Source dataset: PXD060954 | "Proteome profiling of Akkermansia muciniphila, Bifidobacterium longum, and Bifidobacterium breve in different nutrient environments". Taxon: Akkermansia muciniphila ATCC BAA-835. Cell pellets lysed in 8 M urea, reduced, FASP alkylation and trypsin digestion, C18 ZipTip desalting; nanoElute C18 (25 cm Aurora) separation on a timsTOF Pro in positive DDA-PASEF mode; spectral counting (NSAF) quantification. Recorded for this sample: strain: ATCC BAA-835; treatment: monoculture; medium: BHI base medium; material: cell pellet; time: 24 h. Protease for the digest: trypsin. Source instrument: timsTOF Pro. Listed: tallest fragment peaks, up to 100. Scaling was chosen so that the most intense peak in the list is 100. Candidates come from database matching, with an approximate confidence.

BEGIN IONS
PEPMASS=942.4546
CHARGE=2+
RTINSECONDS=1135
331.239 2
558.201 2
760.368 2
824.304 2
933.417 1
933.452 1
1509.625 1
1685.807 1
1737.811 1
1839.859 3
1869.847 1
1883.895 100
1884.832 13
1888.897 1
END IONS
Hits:
1. TPDEDHEPFETAIAAIK (90%)
PTMs: none | Calculated monoisotopic mass: 1882.8949 Da | Error: -0.1 ppm | Intensity explained: 7% | Organism: Akkermansia muciniphila | Measured neutral mass: 1882.895 Da | Residues whose order the peaks leave open: T1-P2, D3-D5, H6-E7, P8-A14, A15-I16
Interpreted peaks: 331.239 is y3 | 1685.807 is y15 | 558.201 is b5 | 824.304 is b7 | 1737.811 is b16 | 933.452 is prec-18^2